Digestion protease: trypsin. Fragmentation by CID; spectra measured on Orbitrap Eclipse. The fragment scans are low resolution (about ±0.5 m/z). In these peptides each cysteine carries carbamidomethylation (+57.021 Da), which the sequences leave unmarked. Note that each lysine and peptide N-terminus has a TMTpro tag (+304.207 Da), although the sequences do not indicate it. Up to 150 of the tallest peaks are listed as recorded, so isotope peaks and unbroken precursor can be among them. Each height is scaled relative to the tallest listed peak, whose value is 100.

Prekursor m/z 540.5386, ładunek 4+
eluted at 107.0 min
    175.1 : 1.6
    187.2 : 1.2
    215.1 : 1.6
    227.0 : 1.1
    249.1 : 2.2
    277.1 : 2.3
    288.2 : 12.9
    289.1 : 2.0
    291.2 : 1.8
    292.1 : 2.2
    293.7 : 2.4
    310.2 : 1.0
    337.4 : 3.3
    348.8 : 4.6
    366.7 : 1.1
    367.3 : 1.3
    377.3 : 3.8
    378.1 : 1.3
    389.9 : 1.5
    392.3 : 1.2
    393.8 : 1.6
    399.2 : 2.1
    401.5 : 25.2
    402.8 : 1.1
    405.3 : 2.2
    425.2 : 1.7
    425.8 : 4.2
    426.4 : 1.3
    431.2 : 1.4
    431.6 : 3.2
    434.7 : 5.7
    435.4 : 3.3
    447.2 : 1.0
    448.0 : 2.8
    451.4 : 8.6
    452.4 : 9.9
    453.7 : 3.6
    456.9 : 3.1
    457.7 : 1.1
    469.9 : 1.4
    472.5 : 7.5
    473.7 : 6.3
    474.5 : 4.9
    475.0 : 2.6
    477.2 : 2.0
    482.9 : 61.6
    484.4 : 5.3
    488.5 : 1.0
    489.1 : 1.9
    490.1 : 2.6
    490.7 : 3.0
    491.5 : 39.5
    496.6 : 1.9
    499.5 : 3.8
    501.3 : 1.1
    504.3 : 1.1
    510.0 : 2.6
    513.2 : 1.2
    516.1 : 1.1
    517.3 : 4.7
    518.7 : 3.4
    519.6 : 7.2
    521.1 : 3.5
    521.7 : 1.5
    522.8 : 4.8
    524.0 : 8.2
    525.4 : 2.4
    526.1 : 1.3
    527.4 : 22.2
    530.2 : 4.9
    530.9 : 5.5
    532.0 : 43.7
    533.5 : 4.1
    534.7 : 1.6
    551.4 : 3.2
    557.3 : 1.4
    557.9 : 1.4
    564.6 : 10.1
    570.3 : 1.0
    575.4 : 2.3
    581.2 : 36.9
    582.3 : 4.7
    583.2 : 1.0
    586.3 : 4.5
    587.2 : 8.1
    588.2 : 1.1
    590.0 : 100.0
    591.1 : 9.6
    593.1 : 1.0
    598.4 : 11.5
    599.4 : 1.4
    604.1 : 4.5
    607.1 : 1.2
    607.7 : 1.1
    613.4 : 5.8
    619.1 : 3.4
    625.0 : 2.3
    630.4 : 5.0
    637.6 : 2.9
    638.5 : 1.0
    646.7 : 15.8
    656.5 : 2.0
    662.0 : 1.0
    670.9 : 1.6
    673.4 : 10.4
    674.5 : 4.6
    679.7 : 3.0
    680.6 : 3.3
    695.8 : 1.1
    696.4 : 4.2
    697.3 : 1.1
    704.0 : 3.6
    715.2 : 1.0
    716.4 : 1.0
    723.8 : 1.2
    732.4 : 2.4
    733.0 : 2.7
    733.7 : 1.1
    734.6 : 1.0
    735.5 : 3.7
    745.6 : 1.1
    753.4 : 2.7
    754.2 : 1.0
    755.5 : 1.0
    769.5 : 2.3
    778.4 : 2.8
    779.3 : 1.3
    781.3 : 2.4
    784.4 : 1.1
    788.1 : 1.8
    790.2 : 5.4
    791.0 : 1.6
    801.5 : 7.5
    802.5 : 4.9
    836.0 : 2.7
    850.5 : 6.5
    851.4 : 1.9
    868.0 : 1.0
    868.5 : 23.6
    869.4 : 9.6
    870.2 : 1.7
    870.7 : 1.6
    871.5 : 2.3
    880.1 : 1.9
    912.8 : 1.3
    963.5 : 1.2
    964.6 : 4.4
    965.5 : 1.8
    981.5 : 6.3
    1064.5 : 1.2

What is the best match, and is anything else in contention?
FEDGDLTLYQSNAILR
How sure: 99%
Close rivals: none

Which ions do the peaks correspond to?
288.2 y2; 401.5 y3 or y7 2+; 452.4 b1; 472.5 y4; 482.9 y8 2+; 491.5 b6 2+; 581.2 b2 or y10-H2O 2+; 586.3 y5; 590.0 y10 2+; 598.4 b8 2+; 646.7 y11 2+; 673.4 y6; 674.5 y6 isotope; 696.4 b3; 697.3 b3 isotope; 704.0 y12 2+; 753.4 b4; 801.5 y7; 802.5 y7 isotope; 868.5 b5; 869.4 b5 isotope; 964.6 y8; 965.5 y8 isotope; 981.5 b6

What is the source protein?
Glutathione S-transferase P 2 (Gstp2, P46425), residues 56 to 71; the same sequence is also encoded elsewhere (other genes: 1).

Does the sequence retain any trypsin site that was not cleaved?
Zero.

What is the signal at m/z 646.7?
Peak m/z 646.7 -> y11 2+: the last 11 residues (LTLYQSNAILR), charge 2+.